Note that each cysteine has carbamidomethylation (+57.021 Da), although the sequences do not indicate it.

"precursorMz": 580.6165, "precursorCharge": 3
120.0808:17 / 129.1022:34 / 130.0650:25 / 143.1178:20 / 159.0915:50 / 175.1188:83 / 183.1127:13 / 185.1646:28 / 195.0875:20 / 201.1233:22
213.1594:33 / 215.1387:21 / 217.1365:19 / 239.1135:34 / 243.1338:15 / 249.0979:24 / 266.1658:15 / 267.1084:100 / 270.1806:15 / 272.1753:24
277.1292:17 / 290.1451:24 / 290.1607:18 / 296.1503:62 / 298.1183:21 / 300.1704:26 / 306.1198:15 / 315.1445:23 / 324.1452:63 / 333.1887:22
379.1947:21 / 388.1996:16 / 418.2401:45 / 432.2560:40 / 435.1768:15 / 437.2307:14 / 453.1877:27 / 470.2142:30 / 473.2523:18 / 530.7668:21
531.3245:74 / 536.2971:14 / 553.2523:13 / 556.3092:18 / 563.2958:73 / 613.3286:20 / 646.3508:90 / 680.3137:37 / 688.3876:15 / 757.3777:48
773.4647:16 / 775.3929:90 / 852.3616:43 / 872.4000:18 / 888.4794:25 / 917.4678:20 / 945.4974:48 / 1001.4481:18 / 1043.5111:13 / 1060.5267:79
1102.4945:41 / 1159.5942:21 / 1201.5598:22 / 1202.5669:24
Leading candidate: HEWQVN(deam)GLEDLKDR
Confidence in the match: 99%
Mods: deamidation on N6
Molecular formula: C75H114N22O26
Calculated mass: 1738.8275 Da
Matched intensity: 55%
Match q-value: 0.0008
Protein's organism: Dicentrarchus labrax
Order not fixed by the main ion series: H1-E2
Annotated peaks: [(159.0915, "immonium W"), (175.1188, "y1"), (215.1387, "LE-CO internal"), (239.1135, "a2"), (243.1338, "LE internal"), (249.0979, "b2-H2O"), (266.1658, "y4++"), (267.1084, "b2"), (290.1451, "y2"), (315.1445, "WQ internal"), (379.1947, "y6-H2O++"), (388.1996, "y6++"), (418.2401, "y3"), (435.1768, "b3-H2O"), (453.1877, "b3"), (473.2523, "y8++"), (530.7668, "y9++"), (531.3245, "y4"), (646.3508, "y5"), (680.3137, "b5"), (757.3777, "y6-H2O"), (775.3929, "y6"), (852.3616, "b7"), (888.4794, "y7"), (945.4974, "y8"), (1060.5267, "y9"), (1159.5942, "y10")]

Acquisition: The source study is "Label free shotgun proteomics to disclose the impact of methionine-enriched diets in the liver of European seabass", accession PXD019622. organism=Dicentrarchus labrax. Conditions of this sample: material: liver; time: 85 days of feeding. Cleaved with trypsin. The experiment used Q Exactive as its mass spectrometer.